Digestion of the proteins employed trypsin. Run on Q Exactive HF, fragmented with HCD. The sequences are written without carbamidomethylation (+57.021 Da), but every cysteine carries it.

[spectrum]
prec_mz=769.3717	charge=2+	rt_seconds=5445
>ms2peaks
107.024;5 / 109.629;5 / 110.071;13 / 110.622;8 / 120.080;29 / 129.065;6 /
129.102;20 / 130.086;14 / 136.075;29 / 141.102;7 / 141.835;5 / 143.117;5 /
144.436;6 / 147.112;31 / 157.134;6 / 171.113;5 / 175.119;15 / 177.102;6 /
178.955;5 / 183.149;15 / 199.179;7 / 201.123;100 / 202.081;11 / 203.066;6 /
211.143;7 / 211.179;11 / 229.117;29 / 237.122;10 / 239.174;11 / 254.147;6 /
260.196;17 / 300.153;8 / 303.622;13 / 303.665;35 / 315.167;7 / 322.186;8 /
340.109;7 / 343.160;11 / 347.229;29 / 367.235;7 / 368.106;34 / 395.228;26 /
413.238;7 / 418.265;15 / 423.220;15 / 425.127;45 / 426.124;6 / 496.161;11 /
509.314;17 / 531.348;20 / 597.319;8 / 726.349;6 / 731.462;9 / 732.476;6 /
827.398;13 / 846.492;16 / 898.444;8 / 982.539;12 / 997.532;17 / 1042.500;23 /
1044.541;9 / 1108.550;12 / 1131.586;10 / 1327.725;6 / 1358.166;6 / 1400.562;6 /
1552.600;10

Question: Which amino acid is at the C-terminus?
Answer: Lysine (K)

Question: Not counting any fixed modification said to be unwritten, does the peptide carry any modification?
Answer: Yes, it carries oxidation on M6.

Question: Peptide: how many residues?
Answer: Residues: 14.

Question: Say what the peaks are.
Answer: 147.112: y1; 260.196: y2; 347.229: y3; 418.265: y4; 531.348: y5; 731.462: y7; 846.492: y8; 1108.550: y10; 229.117: b2; 343.160: b3; 129.102: y1-H2O; 130.086: y1-NH3; 1131.586: y11-CH4SO; 201.123: a2; 315.167: a3

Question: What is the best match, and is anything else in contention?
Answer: DLNSDM(ox)DSILASLK 99%

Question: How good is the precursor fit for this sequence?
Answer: Theoretical m/z = 769.3743, thus error = -3.4 ppm.

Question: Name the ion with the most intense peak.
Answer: The ion a2 gives the peak at m/z 201.123; it corresponds to the first 2 residues (DL), charge 1+, minus CO.